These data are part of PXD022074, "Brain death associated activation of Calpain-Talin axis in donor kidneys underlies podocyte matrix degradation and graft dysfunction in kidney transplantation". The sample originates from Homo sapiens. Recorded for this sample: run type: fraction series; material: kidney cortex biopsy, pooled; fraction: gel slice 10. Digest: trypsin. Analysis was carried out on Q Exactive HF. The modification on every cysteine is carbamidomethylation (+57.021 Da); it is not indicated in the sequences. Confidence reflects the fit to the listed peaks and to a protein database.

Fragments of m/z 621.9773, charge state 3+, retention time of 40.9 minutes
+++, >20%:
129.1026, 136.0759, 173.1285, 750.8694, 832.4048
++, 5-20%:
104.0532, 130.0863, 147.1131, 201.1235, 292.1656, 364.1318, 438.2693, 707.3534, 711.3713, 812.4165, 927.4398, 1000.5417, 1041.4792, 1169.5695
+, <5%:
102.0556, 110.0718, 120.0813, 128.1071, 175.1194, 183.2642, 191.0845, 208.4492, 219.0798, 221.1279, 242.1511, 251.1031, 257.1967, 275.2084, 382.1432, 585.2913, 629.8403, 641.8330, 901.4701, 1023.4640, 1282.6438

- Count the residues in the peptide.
  16 amino acid residues.

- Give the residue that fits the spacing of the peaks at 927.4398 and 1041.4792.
  Spacing 114.0394 -> asparagine (N), residue mass 114.0429.

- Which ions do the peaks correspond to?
  - 147.1131: y1 +K
- 275.2084: y2 +K
- 438.2693: y3 +Y
- 711.3713: y6 +SGE
- 812.4165: y7 +T
- 927.4398: y8 +D
- 1041.4792: y9 +N
- 1169.5695: y10 +K
- 585.2913: y10++
- 1282.6438: y11 +I
- 641.8330: y11++
- 707.3534: y12++ +M
- 750.8694: y13++ +S
- 832.4048: y14++ +Y
- 201.1235: b2 +SL
- 129.1026: y1-H2O
- 130.0863: y1-NH3
- 257.1967: y2-H2O
- 1023.4640: y9-H2O
- 173.1285: a2
- 191.0845: SM-CO internal
- 219.0798: SM internal
- 251.1031: YS internal
- 292.1656: YK internal
- 364.1318: YSM-H2O internal
- 382.1432: YSM internal
- 102.0556: E immonium
- 104.0532: M immonium
- 136.0759: Y immonium

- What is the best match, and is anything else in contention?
  SLYSMIKNDTSGEYKK
Estimated confidence: confident
Could also be: none

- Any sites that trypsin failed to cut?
  The sequence shows 2: after K7 and K15.

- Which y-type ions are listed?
  y1, y2, y3, y6, y7, y8, y9, y10, y11, y12, y13 and y14.

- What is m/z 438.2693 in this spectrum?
  m/z 438.2693 represents y3, namely the last 3 residues (YKK), charge 1+.